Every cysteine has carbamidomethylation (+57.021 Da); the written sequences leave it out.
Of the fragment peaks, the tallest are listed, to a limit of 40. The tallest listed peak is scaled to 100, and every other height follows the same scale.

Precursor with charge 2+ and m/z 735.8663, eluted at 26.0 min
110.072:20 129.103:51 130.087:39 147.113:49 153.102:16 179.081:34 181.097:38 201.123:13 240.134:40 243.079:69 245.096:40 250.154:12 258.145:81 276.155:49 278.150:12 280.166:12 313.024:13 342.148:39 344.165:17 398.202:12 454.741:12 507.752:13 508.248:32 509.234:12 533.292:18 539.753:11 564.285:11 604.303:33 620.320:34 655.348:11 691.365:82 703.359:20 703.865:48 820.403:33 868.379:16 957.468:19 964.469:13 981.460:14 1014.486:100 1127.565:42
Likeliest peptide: PM(ox)VLGHEASGTVEK 99%
PTMs: oxidation on M2
Theoretical neutral mass: 1469.7184 Da
Precursor error: -0.3 ppm
Explained intensity: 67%
Protein match: Sorbitol dehydrogenase (SORD, Q00796)
Taxon: Homo sapiens
Measured neutral mass: 1469.718 Da
Residues whose order the peaks leave open: P1-M2, G10-V12
Fragment annotation:
mz,ion
110.072,imm H
129.103,y1-H2O
130.087,y1-NH3
147.113,y1
181.097,b2-CH4SO
201.123,int(TV)
245.096,b2
258.145,y2-H2O
276.155,y2
280.166,b3-CH4SO
344.165,b3
507.752,y10++
533.292,y5
539.753,b11-H2O++
564.285,y11++
620.320,y6
691.365,y7
703.865,prec-CH4SO++
820.403,y8
957.468,y9
1014.486,y10
1127.565,y11

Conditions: The sample analysed here came from Homo sapiens. The digest was prepared with trypsin. The data were collected using HCD fragmentation.